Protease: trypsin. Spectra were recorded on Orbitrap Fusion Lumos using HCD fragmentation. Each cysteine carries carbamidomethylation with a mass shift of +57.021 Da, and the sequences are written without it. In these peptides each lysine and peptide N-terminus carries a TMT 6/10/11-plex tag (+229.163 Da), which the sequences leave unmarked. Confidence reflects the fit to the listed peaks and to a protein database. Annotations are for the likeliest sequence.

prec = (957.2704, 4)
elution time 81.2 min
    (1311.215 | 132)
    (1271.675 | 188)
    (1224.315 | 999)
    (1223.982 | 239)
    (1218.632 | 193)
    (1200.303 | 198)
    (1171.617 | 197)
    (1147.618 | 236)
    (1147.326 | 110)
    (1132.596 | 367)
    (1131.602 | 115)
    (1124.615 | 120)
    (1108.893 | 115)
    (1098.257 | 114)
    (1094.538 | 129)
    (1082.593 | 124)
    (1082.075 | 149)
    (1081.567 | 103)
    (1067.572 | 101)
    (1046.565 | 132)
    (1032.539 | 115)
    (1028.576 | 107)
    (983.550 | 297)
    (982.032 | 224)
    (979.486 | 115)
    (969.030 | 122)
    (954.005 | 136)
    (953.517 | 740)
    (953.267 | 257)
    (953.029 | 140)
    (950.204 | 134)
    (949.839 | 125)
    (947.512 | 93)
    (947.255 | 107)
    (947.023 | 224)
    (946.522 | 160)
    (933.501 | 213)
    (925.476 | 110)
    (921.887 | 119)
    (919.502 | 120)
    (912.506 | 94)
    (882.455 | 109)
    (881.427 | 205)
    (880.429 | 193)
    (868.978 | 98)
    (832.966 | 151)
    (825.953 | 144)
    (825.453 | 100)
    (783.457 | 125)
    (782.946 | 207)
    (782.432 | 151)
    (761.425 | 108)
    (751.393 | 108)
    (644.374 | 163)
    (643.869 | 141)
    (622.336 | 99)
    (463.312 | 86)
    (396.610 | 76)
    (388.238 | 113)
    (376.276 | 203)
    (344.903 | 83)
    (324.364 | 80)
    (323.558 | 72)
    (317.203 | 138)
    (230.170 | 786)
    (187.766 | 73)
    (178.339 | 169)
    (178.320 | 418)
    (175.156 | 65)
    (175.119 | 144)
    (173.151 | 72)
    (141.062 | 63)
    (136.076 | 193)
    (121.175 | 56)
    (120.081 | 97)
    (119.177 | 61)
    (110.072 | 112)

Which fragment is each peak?
y1 at 376.28 | y4 at 761.43 | y9++ at 643.87 | y12++ at 825.45 | y17++ at 1081.57 | b1 at 317.20 | b2 at 388.24 | b4 at 622.34 | b5 at 751.39 | b6 at 880.43 | b7 at 979.49 | b10++ at 782.43 | b11++ at 832.97 | b15++ at 1032.54 | b17++ at 1124.62 | y7-NH3 at 1028.58 | precursor-NH3++++ at 953.03 | F immonium at 120.08 | Y immonium at 136.08 | whole tag at 230.17 | y9++ isotope at 644.37 | y12++ isotope at 825.95 | b6 isotope at 881.43 | y17++ isotope at 1082.08

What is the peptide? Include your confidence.
SAFSEEVNIKTAEAQLAYELQGAREQQK, 0.99

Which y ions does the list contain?
y1, y4, y9, y12 and y17.